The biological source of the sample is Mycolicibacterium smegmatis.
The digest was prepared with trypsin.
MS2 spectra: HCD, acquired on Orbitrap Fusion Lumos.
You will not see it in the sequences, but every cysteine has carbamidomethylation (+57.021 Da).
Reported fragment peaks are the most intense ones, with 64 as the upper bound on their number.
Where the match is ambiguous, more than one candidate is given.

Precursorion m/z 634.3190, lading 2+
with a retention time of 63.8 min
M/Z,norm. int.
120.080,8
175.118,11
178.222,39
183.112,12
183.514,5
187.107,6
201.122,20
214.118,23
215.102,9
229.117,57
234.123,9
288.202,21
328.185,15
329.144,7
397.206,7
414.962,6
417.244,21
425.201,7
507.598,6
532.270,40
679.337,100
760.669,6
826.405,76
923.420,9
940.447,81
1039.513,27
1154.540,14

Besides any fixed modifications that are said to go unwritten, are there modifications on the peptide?
No, none to report.

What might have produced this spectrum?
LDVNFFDELR
Posterior probability: 0.99

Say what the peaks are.
y1 (175.118), y2 (288.202), y3 (417.244), y4 (532.270), y5 (679.337), y6 (826.405), y7 (940.447), y8 (1039.513), y9 (1154.540), b2 (229.117), b3 (328.185), y7-NH3 (923.420), b4-NH3 (425.201), a2 (201.122), internal DV-CO (187.107), internal VN (214.118), internal DV (215.102), internal DVN (329.144), immonium F (120.080)

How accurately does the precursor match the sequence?
From the calculated m/z, 634.3195, an error of -0.8 ppm follows.